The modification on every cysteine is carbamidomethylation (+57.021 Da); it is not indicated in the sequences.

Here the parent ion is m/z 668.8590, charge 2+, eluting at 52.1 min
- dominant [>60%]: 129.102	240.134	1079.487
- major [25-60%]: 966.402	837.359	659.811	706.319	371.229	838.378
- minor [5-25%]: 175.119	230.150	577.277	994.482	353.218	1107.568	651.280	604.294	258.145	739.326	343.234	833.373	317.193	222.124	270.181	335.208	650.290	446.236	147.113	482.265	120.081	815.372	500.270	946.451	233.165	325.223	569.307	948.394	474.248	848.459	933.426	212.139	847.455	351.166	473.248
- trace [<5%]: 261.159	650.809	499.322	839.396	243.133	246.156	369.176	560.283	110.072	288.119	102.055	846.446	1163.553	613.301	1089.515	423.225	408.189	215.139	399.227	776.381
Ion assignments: 147.113 y1, 423.225 y3, 739.326 y7, 994.482 y10, 1107.568 y11, 230.150 b2, 343.234 b3, 499.322 b5, 129.102 y1-H2O, 258.145 y2-H2O, 212.139 b2-H2O, 325.223 b3-H2O, 102.055 immonium E, 120.081 immonium F
Candidate sequences: {"TKIGVVGGSDFEK": "confident, 99%"}
Elemental formula: C59H97N15O20
Monoisotopic mass: 1335.7034 Da
Order taken from the database: T1-K2, G4-V5, G7-D10, F11-E12

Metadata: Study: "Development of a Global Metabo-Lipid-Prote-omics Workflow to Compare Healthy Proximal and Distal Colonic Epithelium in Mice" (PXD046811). The material is from Mus musculus. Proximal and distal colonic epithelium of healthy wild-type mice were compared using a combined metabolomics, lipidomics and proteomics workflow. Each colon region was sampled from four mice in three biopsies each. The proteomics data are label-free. Digestion: trypsin. The peptide ions were fragmented by HCD; the mass spectrometer was Q Exactive HF-X.